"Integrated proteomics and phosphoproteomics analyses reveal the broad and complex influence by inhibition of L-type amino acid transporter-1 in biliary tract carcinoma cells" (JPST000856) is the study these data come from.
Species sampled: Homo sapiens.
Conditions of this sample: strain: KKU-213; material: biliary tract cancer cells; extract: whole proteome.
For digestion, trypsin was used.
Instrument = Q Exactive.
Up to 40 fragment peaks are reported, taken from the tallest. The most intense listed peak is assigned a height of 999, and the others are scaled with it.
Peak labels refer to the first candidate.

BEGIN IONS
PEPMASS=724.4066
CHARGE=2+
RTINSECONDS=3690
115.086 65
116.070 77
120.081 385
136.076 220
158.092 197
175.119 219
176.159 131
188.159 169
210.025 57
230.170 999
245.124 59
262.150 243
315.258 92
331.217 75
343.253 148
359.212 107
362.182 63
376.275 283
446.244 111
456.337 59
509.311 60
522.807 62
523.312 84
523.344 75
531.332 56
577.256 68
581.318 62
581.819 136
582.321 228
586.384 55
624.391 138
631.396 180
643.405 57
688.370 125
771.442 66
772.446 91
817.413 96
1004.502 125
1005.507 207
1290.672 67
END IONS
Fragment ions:
376.28 → y1 +K(tmt)
631.40 → y4 +PSA
359.21 → b1 +(tmt)-E
446.24 → b2 +S
688.37 → b4 +IE
817.41 → b5 +E
331.22 → a1
531.33 → a3
230.17 → intact tag
Candidates:
  (tmt)-ESIEEPSAK(tmt), probability 99%
Elemental formula: C57[13C]8H108N12[15N]2O22 | Monoisotopic mass: 1446.7972 Da | Cleavages seen: 5 of 8 | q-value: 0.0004 | Organism: Homo sapiens | Precursor neutral mass: 1446.799 Da